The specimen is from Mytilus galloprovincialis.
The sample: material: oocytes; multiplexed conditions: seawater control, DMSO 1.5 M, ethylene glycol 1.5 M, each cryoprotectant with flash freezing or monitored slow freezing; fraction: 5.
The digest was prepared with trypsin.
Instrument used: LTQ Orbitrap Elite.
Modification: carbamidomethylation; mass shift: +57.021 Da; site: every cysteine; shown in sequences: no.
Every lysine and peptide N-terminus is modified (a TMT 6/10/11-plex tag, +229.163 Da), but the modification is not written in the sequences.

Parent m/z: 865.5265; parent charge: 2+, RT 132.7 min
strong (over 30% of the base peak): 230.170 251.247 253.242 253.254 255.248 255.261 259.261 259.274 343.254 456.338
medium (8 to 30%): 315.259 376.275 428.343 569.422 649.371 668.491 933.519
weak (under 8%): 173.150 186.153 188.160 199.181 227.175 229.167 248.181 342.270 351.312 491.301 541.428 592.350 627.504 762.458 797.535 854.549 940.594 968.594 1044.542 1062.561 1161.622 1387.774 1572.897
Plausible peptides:
1. IIIVEGNIGTDK, near certain
Theoretical neutral mass: 1729.0391 Da
Precursor error: -0.4 ppm
Matched intensity: 52%
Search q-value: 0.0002
From protein: NADH dehydrogenase (Ubiquinone) 1 alpha subcomplex subunit 10 (MGAL_10B001464, A0A8B6EMD6)
Organism: Mytilus galloprovincialis
Residues the ladder does not order: none
Fragment matches:
intact tag	230.170
a1	315.259
b1	343.254
y1	376.275
a2	428.343
b2	456.338
y2	491.301
a3	541.428
b3	569.422
y3	592.350
y4	649.371
b4	668.491
y5	762.458
b5	797.535
b6	854.549
y7	933.519
b7	968.594
y8-H2O	1044.542
y8	1062.561
y9	1161.622